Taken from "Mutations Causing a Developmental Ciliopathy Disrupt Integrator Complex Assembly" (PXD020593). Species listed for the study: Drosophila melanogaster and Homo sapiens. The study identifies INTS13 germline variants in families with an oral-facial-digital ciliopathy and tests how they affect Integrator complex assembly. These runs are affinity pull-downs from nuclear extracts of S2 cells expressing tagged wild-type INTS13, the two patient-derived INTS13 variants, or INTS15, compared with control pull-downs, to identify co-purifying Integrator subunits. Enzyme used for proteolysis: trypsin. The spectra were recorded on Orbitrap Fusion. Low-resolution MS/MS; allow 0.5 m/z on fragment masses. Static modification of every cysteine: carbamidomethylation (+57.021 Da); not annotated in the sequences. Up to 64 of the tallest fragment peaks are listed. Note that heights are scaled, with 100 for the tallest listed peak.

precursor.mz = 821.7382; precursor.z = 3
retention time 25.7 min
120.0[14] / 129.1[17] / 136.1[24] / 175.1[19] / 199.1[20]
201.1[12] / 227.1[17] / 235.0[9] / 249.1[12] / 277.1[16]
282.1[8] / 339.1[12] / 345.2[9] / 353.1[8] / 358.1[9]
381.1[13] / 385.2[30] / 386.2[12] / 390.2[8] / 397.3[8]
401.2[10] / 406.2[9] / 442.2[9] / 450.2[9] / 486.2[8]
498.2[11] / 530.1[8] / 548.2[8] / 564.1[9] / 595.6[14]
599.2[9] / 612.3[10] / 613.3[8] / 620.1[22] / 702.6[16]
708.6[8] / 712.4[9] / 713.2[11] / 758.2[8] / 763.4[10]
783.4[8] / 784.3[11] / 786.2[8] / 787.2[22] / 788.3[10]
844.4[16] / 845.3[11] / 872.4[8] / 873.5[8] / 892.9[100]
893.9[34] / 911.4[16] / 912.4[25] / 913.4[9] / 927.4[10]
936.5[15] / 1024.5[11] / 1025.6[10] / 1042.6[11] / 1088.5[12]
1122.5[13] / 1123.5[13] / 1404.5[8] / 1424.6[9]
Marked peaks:
- 175.1: y1+ +R
- 401.2: y3+ +PE
- 201.1: y3++
- 548.2: y4+ +F
- 786.2: y6+ +HT
- 1404.5: y11+
- 702.6: y11++
- 844.4: y14++ +PSV
- 892.9: y15++ +P
- 936.5: y16++ +S
- 784.3: y20+++
- 227.1: b2+ +LL
- 390.2: b3+ +Y
- 758.2: b14++
- 199.1: a2+
- 120.0: imm. F
- 136.1: imm. Y
Sequence: LLYAMSPPSVPQTEYHTFPER (confidence 99%)
PTMs: none; Calculated mass: 2462.1940 Da; Precursor mass error: -0.5 ppm; Bond coverage: 12 of 20; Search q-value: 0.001; Protein match: Large subunit GTPase 1 homolog (Ns3, Q9W590); Taxon: Drosophila melanogaster; Precursor neutral mass: 2462.193 Da; Order not shown by the fragments: A4-M5, P8-V10, P11-E14, H16-T17, P19-E20